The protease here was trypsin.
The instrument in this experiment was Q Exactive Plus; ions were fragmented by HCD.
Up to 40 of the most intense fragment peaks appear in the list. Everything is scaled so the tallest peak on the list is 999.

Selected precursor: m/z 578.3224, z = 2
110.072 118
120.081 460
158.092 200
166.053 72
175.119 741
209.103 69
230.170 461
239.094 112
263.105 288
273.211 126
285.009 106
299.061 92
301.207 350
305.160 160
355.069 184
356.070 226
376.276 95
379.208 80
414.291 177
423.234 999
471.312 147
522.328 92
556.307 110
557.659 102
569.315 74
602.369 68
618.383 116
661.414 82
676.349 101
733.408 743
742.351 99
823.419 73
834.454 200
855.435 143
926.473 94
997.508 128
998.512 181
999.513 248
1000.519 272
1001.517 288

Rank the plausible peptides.
- (tmt)-ALGFDTFR: very high, 99%

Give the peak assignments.
120.08 (imm(F)) | 158.09 (y1-NH3) | 175.12 (y1) | 230.17 (whole tag) | 273.21 (a1) | 301.21 (b1) | 305.16 (y2-NH3) | 414.29 (b2) | 423.23 (y3) | 471.31 (b3) | 569.32 (parent-H2O++) | 618.38 (b4) | 733.41 (b5) | 742.35 (y6) | 834.45 (b6) | 855.44 (y7)

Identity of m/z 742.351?
That's y6 at m/z 742.351, in other words the last 6 residues (GFDTFR), charge 1+.